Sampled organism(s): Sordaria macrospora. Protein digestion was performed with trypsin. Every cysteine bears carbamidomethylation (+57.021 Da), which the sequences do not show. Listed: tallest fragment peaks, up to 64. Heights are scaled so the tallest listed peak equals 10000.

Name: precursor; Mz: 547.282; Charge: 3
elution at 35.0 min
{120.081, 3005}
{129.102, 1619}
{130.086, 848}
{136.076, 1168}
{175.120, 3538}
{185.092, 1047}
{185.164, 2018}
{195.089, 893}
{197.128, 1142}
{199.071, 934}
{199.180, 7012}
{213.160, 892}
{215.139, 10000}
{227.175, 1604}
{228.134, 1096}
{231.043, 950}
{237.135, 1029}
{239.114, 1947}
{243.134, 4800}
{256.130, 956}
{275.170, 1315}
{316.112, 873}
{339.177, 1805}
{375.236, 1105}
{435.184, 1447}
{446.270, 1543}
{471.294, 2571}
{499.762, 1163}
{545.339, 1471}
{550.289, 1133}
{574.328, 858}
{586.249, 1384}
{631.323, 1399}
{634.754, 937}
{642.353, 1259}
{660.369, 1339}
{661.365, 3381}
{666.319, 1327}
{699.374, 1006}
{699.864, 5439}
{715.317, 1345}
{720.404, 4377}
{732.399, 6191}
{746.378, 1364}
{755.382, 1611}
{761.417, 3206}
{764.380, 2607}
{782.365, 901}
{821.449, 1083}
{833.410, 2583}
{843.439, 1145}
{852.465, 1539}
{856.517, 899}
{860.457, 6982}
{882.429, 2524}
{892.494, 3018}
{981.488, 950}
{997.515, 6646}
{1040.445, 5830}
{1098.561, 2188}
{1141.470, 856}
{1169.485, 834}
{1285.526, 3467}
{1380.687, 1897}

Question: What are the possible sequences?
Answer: LEDALTHQASQALSR (good, 90%)

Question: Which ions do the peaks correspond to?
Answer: 175.120 is y1; 375.236 is y3; 446.270 is y4; 574.328 is y5; 661.365 is y6; 732.399 is y7; 860.457 is y8; 997.515 is y9; 1098.561 is y10; 243.134 is b2; 843.439 is y8-NH3; 1380.687 is y13-NH3; 215.139 is a2; 316.112 is internal EDA

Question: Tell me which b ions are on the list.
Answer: b2.

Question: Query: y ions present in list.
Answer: y1, y3, y4, y5, y6, y7, y8, y9 and y10.

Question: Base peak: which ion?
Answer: You are looking at a2 at m/z 215.139, which corresponds to the first 2 residues (LE), charge 1+, minus CO.

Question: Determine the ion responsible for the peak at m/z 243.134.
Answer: It is b2 at m/z 243.134: the first 2 residues (LE), charge 1+.